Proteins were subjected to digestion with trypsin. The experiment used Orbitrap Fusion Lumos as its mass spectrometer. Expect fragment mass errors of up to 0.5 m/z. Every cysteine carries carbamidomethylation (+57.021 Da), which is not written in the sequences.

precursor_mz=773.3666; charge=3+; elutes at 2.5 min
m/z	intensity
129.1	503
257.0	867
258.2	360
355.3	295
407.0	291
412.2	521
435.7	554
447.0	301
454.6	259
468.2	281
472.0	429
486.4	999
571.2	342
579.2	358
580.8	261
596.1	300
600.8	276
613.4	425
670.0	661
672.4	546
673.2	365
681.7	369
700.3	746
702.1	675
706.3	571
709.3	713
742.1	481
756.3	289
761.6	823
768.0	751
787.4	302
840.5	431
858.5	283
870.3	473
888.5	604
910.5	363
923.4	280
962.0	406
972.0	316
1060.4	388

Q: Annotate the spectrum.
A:
  412.2 y3 +HQK
  613.4 y5 +NS
  742.1 y6 +E
  870.3 y7 +K
  600.8 y10²⁺ +SQD
  472.0 b4
  571.2 b5 +V
  700.3 b6 +E
  787.4 b7 +S
  888.5 b8 +T
  910.5 b16²⁺
  257.0 y2-H2O
  129.1 a1 or y1-H2O

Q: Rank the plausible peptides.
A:
1. RSEVVESTTESQDKENSHQK (very strong)

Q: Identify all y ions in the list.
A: y3, y5, y6, y7 and y10.

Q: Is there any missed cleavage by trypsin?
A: 2 missed, following R1 and K14.